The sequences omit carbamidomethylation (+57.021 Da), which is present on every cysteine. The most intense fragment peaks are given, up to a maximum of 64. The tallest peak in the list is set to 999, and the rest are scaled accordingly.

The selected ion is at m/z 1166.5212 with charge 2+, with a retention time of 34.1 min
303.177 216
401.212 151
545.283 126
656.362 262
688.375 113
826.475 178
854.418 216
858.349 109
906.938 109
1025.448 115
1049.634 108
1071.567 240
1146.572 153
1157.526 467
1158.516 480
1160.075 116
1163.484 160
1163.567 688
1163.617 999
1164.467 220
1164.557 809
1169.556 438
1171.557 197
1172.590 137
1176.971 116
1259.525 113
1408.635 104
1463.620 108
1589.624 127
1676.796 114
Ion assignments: 303.18 is y2 +QR; 545.28 is y4 +NQ; 1025.45 is y8; 1259.53 is y10 +SM(+15.99); 1589.62 is y13 +ENS; 656.36 is b7; 1408.64 is b14; 854.42 is b9-H2O; 1157.53 is precursor-H2O(2+)
Putative peptide: ALAESLASENSSM(+15.99)TDTYNQQR 90%
Modifications: oxidation on M13
Molecular formula: C93H150N28O40S
Calculated mass: 2331.0285 Da
Error: -0.3 ppm
Bonds covered: 7 of 20
Precursor neutral mass: 2331.028 Da

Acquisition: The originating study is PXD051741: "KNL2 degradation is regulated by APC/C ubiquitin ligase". Source species: Arabidopsis thaliana. Digestion protease: trypsin. Mass spectrometer: maXis.